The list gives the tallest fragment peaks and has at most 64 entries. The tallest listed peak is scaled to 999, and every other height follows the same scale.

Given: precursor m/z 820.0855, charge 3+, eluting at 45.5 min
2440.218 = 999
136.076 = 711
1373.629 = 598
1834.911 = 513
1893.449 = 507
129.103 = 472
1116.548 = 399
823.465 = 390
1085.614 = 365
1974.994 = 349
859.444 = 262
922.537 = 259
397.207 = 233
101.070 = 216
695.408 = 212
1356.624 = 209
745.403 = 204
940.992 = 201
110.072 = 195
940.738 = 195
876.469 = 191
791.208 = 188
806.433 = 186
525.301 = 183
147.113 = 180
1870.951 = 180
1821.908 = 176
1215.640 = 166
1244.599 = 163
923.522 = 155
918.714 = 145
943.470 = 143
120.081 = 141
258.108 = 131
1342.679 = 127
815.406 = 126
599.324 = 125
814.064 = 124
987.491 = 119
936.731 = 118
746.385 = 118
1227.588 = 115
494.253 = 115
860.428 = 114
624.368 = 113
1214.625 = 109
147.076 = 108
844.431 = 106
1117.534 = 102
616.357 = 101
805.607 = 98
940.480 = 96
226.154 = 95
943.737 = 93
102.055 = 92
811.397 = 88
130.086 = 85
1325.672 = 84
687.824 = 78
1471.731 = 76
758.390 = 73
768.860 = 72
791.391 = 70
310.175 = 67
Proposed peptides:
#1 QARFLENQEQEYVQAVKSYK (prob. 99%)
Monoisotopic mass: 2457.2288 Da
Mass error: +2.4 ppm
Bond coverage: 15 of 19
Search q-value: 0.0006
Protein's organism: Mus musculus
Measured neutral mass: 2457.235 Da
Order not shown by the fragments: Q1-L5
Fragment ions:
147.113  y1
310.175  y2
397.207  y3
525.301  y4
624.368  y5
695.408  y6
823.465  y7
922.537  y8
1085.614  y9
1214.625  y10
1342.679  y11
1471.731  y12
616.357  b5
745.403  b6
859.444  b7
987.491  b8
494.253  b8++
1116.548  b9
1244.599  b10
1373.629  b11
768.860  b12++
129.103  y1-H2O
130.086  y1-NH3
147.076  y2-NH3++
806.433  y7-NH3
1325.672  y11-NH3
791.391  y13-H2O++
599.324  b5-NH3
1227.588  b10-NH3
1356.624  b11-NH3
101.070  a1
814.064  precursor-H2O+++
258.108  internal QE
102.055  E immonium
120.081  F immonium
136.076  Y immonium

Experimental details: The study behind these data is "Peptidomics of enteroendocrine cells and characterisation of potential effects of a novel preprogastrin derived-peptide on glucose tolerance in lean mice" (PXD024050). Source organism: Mus musculus. Digestion of the proteins employed trypsin. For these measurements the instrument was Q Exactive.